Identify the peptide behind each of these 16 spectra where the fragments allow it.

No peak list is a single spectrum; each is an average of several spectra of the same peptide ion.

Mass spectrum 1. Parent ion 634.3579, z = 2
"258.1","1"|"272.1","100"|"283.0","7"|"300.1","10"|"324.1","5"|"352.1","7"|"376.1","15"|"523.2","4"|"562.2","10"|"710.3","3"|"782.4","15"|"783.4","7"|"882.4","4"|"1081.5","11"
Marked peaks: 782.4: y(6), 1081.5: y(9) +ISV, 300.1: b(2) +WI, 283.0: b(2)-NH3, 272.1: a(2), 783.4: y(6) isotope
First choice: WISVFDLFIK
Confidence in the match: 90%
Cleavages seen: 3 of 9

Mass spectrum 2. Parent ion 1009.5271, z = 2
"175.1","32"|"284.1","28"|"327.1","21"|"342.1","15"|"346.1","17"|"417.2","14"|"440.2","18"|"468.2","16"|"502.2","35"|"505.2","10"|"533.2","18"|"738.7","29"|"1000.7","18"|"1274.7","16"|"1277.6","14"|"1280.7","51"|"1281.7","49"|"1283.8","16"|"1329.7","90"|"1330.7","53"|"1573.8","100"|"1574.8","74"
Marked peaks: 175.1: y(1) +R, 502.2: y(4) +PVM, 1329.7: y(11), 738.7: y(12)^2 +F, 1573.8: y(13) +P, 417.2: a(4), 1000.7: precursor-H2O^2, 1330.7: y(11) isotope, 1574.8: y(13) isotope
First choice: VVVFPFPFQGHFNPVMR
Confidence in the match: 90%
Cleavages seen: 5 of 16

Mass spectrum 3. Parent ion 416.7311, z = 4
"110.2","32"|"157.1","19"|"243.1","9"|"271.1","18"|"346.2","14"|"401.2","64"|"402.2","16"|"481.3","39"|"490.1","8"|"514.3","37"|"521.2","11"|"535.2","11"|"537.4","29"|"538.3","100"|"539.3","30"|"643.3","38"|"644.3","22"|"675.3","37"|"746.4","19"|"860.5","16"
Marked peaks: 401.2: y(3) +LLR, 538.3: y(4) +H, 675.3: y(5) +H, 746.4: y(6) +A, 860.5: y(7) +N, 481.3: y(8)^2 +T, 157.1: y(1)-H2O, 271.1: y(2)-NH3, 521.2: y(4)-NH3, 110.2: H immonium, 402.2: y(3) isotope, 539.3: y(4) isotope
First choice: YLNAIQTNAHHLLR
Confidence in the match: 90%
Cleavages seen: 6 of 13

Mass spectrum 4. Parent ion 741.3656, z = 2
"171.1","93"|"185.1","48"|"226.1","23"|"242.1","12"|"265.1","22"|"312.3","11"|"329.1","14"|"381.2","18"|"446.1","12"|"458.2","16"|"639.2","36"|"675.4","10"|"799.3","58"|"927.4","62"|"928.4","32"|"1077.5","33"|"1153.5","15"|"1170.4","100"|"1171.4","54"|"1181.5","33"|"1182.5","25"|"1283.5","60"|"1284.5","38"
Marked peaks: 639.2: y(5), 799.3: y(6) +C(cam), 927.4: y(7) +Q, 1170.4: y(9) +NE, 1283.5: y(10) +I, 312.3: b(3) +VVI, 1153.5: y(9)-NH3, 171.1: a(2), 928.4: y(7) isotope, 1171.4: y(9) isotope, 1284.5: y(10) isotope
First choice: VVINEQC(cam)GYLMR
Confidence in the match: 90%
Cleavages seen: 5 of 11

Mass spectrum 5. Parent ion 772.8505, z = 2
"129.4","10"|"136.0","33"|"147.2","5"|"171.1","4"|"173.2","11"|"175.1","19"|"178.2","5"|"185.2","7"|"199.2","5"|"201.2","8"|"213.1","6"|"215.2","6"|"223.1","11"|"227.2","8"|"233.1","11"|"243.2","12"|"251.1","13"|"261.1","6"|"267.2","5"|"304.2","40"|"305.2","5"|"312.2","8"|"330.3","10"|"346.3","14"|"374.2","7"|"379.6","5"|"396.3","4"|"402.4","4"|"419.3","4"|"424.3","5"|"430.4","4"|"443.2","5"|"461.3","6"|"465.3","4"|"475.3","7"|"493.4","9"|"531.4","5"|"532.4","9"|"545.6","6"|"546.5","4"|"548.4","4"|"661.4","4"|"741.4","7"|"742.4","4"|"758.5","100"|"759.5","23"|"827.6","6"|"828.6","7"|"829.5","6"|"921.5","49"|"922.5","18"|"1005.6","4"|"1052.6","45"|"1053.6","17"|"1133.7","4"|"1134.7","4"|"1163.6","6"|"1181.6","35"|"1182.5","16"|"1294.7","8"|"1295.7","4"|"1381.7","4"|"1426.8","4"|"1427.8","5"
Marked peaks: 175.1: y(1) +R, 304.2: y(2) +E, 419.3: y(3) +D, 532.4: y(4) +I, 661.4: y(5) +E, 758.5: y(6) +P, 921.5: y(7) +Y, 461.3: y(7)^2, 1052.6: y(8) +M, 1181.6: y(9) +E, 1294.7: y(10) +I, 1381.7: y(11) +S, 251.1: b(2) +YS, 493.4: b(4) +IE, 741.4: y(6)-NH3, 1163.6: y(9)-H2O, 233.1: b(2)-H2O, 346.3: b(3)-H2O, 475.3: b(4)-H2O, 223.1: a(2), 465.3: a(4), 759.5: y(6) isotope, 922.5: y(7) isotope, 1053.6: y(8) isotope, 1182.5: y(9) isotope, 1295.7: y(10) isotope
First choice: YSIEMYPEIDER
Confidence in the match: 99%
Cleavages seen: 11 of 11

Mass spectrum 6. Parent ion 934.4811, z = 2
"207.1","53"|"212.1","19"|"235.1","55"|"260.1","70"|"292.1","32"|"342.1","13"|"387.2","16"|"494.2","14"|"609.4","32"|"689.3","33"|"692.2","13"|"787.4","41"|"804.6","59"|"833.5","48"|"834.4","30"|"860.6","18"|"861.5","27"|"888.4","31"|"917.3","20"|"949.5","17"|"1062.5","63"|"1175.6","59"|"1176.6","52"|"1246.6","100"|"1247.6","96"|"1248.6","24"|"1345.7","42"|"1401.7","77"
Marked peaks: 260.1: y(2) +LK, 609.4: y(5) +HLV, 833.5: y(7) +HS, 1176.6: y(10) +LN(deam)D, 235.1: b(2) +YA, 292.1: b(3) +G, 692.2: b(7), 861.5: b(16)^2, 342.1: y(3)-NH3, 787.4: b(8)-H2O, 207.1: a(2), 494.2: a(5), 834.4: y(7) isotope
First choice: YAGTEVALN(deam)DHSHLVLK
Confidence in the match: 99%
Cleavages seen: 7 of 16

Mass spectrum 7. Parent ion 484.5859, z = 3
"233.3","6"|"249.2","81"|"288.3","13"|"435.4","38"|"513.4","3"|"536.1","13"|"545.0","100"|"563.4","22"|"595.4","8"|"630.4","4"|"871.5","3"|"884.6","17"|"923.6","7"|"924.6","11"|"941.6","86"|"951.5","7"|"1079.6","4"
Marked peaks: 288.3: y(2) +LR, 435.4: y(3) +F, 563.4: y(4) +Q, 884.6: y(7) +GYT, 941.6: y(8) +G, 923.6: y(8)-H2O, 924.6: y(8)-NH3, 871.5: b(8)-H2O, 630.4: b(11)-H2O^2, 249.2: a(2)
First choice: YIPHGGYTQFLR
Confidence in the match: 90%
Cleavages seen: 5 of 11

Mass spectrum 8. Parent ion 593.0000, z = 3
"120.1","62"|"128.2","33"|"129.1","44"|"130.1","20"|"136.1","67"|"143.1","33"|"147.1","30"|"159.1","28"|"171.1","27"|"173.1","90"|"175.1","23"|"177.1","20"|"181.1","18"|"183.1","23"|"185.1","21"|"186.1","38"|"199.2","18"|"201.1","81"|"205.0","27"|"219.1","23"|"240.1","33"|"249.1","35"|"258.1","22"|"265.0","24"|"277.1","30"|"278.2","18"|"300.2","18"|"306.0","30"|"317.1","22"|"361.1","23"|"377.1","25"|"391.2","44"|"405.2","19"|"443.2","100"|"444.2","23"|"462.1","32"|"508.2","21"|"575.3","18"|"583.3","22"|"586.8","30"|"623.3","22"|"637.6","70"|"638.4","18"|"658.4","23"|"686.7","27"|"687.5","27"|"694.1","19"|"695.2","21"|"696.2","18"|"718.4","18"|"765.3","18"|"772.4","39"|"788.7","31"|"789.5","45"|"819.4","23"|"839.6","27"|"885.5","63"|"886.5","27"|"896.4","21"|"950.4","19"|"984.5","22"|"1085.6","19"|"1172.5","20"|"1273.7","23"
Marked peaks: 147.1: y(1) +K, 443.2: y(4) +PAQ, 658.4: y(6) +SK, 772.4: y(7) +N, 885.5: y(8) +L, 984.5: y(9) +V, 1085.6: y(10) +T, 1172.5: y(11) +S, 586.8: y(11)^2, 1273.7: y(12) +T, 637.6: y(12)^2, 686.7: y(13)^2 +V, 788.7: y(15)^2 +GF, 839.6: y(16)^2 +T, 201.1: b(2) +VT, 258.1: b(3) +G, 405.2: b(4) +F, 129.1: y(1)-H2O, 183.1: b(2)-H2O, 240.1: b(3)-H2O, 173.1: a(2), 377.1: a(4), 120.1: F immonium, 444.2: y(4) isotope, 886.5: y(8) isotope
First choice: VTGFVTSTVLNSKPAQK
Confidence in the match: 99%
Cleavages seen: 13 of 16

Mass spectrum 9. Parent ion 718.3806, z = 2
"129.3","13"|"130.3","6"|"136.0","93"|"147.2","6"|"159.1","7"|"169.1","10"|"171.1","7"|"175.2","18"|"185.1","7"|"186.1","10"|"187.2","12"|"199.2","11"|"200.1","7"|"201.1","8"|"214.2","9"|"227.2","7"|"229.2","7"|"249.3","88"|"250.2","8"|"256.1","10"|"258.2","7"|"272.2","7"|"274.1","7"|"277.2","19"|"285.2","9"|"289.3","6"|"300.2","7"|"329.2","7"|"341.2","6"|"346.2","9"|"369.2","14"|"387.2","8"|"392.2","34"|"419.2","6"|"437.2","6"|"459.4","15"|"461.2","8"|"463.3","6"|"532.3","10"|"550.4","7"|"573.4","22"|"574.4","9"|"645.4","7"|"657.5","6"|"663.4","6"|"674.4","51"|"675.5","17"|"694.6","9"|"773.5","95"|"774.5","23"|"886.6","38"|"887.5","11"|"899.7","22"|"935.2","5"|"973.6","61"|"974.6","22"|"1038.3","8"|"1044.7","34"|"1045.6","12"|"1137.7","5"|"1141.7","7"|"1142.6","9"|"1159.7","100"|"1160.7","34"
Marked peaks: 175.2: y(1) +R, 289.3: y(2) +N, 459.4: y(4) +GL, 573.4: y(5) +N, 674.4: y(6) +T, 773.5: y(7) +V, 387.2: y(7)^2, 886.6: y(8) +I, 973.6: y(9) +S, 1044.7: y(10) +A, 1159.7: y(11) +D, 277.2: b(2) +YI, 392.2: b(3) +D, 463.3: b(4) +A, 550.4: b(5) +S, 663.4: b(6) +I, 272.2: y(2)-NH3, 657.5: y(6)-NH3, 1141.7: y(11)-H2O, 1142.6: y(11)-NH3, 532.3: b(5)-H2O, 645.4: b(6)-H2O, 249.3: a(2), 574.4: y(5) isotope, 675.5: y(6) isotope, 774.5: y(7) isotope, 887.5: y(8) isotope, 974.6: y(9) isotope, 1045.6: y(10) isotope, 1160.7: y(11) isotope
First choice: YIDASIVTNGLNR
Confidence in the match: 99%
Cleavages seen: 10 of 12

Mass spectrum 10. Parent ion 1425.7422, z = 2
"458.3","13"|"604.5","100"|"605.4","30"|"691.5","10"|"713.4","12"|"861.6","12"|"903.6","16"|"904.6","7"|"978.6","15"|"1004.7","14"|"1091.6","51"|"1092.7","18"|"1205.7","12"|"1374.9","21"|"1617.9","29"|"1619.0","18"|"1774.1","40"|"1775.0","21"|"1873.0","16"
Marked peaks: 604.5: y(6), 903.6: y(9) +EVA, 1004.7: y(10) +T, 1091.6: y(11) +S, 1374.9: y(14) +GII, 1617.9: y(16) +NE, 1774.1: y(18) +GV, 1873.0: y(19) +V, 978.6: b(9), 1205.7: a(12), 605.4: y(6) isotope, 904.6: y(9) isotope, 1092.7: y(11) isotope, 1619.0: y(16) isotope, 1775.0: y(18) isotope
First choice: VSESLEYGLVGVNEGIISTEVAPFGGVK
Confidence in the match: 90%
Cleavages seen: 8 of 27

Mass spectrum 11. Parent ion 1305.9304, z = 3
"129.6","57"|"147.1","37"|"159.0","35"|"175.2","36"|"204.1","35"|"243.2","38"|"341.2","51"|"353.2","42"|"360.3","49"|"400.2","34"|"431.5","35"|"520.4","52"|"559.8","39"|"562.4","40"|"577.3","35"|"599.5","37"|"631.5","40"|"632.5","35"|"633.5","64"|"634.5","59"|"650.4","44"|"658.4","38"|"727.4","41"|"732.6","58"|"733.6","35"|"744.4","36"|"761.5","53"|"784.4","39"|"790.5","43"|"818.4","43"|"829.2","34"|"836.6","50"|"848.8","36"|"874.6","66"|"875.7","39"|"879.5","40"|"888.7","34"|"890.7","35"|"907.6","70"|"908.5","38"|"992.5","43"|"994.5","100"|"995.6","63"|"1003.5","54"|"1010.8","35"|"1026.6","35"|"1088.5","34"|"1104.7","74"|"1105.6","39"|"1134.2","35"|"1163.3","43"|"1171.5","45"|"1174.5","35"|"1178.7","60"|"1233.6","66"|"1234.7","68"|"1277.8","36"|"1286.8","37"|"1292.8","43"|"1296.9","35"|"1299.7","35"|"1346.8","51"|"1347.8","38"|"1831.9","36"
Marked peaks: 175.2: y(1) +R, 360.3: y(3) +NA, 520.4: y(4) +C(cam), 633.5: y(5) +L, 761.5: y(6) +Q, 874.6: y(7) +L, 1003.5: y(8) +E, 1104.7: y(9) +T, 1233.6: y(10) +E, 1346.8: y(11) +I, 1831.9: y(16), 650.4: b(5), 836.6: b(7) +SV, 907.6: b(8) +A, 994.5: b(9) +S, 1178.7: b(11) +PS, 727.4: b(13)^2 +FQ, 784.4: b(14)^2 +N, 818.4: b(7)-H2O, 875.7: y(7) isotope, 908.5: b(8) isotope, 995.6: b(9) isotope, 1105.6: y(9) isotope, 1347.8: y(11) isotope
First choice: YGHYESVASPSFQNQIFEGPDTDIETELQLC(cam)NAR
Confidence in the match: 99%
Cleavages seen: 18 of 33

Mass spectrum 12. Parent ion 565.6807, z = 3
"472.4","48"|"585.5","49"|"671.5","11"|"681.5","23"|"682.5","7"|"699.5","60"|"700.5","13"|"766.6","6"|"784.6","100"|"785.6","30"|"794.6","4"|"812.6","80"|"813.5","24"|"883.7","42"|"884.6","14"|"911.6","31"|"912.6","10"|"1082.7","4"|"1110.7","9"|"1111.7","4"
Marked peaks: 472.4: y(4), 585.5: y(5) +I, 784.6: y(7) +QA, 883.7: y(8) +V, 699.5: b(6), 812.6: b(7) +L, 911.6: b(8) +V, 1110.7: b(10) +QA, 766.6: y(7)-H2O, 681.5: b(6)-H2O, 794.6: b(7)-H2O, 671.5: a(6), 1082.7: a(10), 700.5: b(6) isotope, 785.6: y(7) isotope, 813.5: b(7) isotope, 884.6: y(8) isotope, 912.6: b(8) isotope, 1111.7: b(10) isotope
First choice: VRLENSLVQAIALLR
Confidence in the match: 90%
Cleavages seen: 5 of 14

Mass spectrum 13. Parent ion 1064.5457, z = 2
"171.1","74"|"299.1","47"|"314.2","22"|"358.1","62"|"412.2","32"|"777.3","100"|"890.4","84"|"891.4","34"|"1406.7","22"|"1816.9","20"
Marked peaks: 777.3: y(7), 890.4: y(8) +I, 1816.9: y(16), 171.1: a(2), 891.4: y(8) isotope
First choice: VVLPNSLEC(cam)LLISDPDTDK
Confidence in the match: 60%

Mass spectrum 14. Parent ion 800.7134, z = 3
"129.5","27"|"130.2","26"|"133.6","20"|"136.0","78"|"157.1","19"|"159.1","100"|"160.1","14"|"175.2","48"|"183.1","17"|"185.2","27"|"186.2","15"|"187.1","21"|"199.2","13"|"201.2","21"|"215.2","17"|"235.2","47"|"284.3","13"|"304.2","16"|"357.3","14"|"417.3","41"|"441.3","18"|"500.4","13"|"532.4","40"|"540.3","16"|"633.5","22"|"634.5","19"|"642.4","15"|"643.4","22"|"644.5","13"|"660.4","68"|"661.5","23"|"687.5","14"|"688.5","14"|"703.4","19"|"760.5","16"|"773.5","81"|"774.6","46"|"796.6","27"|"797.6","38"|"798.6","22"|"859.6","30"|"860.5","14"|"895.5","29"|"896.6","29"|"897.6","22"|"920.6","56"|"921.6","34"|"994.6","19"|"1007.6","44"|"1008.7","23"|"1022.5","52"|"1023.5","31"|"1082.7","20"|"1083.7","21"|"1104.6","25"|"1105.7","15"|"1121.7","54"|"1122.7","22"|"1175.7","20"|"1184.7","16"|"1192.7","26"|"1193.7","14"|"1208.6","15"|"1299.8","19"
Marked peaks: 175.2: y(1) +R, 304.2: y(2) +E, 417.3: y(3) +L, 532.4: y(4) +D, 660.4: y(5) +Q, 773.5: y(6) +L, 920.6: y(7) +F, 1007.6: y(8) +S, 1121.7: y(9) +N, 1192.7: y(10) +A, 703.4: b(6), 859.6: b(8) +VG, 1022.5: b(9) +Y, 1208.6: b(10) +W, 157.1: y(1)-H2O, 642.4: y(5)-H2O, 643.4: y(5)-NH3, 1175.7: y(10)-NH3, 235.2: a(2), 994.6: a(9), 1104.6: y(9)-NH3 or b(19)-H2O^2, 159.1: W immonium, 661.5: y(5) isotope, 774.6: y(6) isotope, 860.5: b(8) isotope, 921.6: y(7) isotope, 1008.7: y(8) isotope, 1023.5: b(9) isotope, 1122.7: y(9) isotope, 1193.7: y(10) isotope
First choice: YVSTHDVGYWANSFLQDLER
Confidence in the match: 99%
Cleavages seen: 13 of 19

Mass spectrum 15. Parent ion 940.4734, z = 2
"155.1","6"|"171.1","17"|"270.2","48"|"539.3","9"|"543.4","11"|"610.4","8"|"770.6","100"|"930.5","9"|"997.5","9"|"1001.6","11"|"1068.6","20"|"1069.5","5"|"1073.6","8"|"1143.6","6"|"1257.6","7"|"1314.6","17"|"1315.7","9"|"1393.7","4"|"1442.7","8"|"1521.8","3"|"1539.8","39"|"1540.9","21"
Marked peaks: 543.4: y(5), 930.5: y(8) +EEE, 1001.6: y(9) +A, 1143.6: y(11) +AA, 1257.6: y(13) +GG, 1314.6: y(14) +G, 1442.7: y(16) +GA, 1539.8: y(17) +P, 770.6: y(17)^2, 270.2: b(3) +VVA, 1521.8: y(17)-H2O, 171.1: a(2), 1315.7: y(14) isotope, 1540.9: y(17) isotope
First choice: VVAAPGAGGGAAAEEEAPVEK
Confidence in the match: 90%
Cleavages seen: 9 of 20

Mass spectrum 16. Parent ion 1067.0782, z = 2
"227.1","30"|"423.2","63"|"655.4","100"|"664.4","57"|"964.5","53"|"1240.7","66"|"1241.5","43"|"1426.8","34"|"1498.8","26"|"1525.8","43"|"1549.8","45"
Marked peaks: 423.2: y(3) +LYK, 1549.8: y(14), 964.5: b(8), 1240.7: b(10) +YI, 1426.8: b(12) +SV, 1525.8: b(13) +V, 655.4: b(11)-H2O^2, 664.4: b(6)-NH3 or b(11)^2, 1241.5: b(10) isotope
First choice: VQAERPPWYISVVGGALYK
Confidence in the match: 90%
Cleavages seen: 6 of 18

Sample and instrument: Organism(s): Zea mays. The data were collected using HCD fragmentation. Low-resolution MS/MS; allow 0.5 m/z on fragment masses.